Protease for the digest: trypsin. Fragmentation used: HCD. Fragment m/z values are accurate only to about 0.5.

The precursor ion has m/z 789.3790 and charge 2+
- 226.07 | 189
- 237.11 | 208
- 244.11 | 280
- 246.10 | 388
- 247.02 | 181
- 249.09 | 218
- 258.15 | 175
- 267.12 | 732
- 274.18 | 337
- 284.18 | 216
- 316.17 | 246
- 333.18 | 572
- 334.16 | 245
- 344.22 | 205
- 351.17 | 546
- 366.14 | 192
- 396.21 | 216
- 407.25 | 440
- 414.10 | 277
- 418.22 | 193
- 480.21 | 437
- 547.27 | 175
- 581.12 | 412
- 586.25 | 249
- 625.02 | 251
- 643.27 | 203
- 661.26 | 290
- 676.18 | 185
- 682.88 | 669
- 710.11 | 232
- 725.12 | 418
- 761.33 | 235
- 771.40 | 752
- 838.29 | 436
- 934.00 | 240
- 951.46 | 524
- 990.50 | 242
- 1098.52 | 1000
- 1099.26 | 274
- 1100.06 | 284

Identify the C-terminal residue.
R (arginine).

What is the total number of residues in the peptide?
Residue count: 12.

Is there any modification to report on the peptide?
No reportable modification.

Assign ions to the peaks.
* 418.22 = y3
* 581.12 = y4
* 838.29 = y6
* 951.46 = y7
* 1098.52 = y8
* 682.88 = y10(2+)
* 351.17 = b3
* 480.21 = b4
* 344.22 = y2-NH3
* 333.18 = b3-H2O

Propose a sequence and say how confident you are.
{"NVHEFLQEYGWR": 0.99}

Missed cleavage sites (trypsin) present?
No site was missed.

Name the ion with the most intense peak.
The ion at m/z 1098.52 is y8, corresponding to the last 8 residues (FLQEYGWR), charge 1+.

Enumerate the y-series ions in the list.
y3, y4, y6, y7, y8 and y10.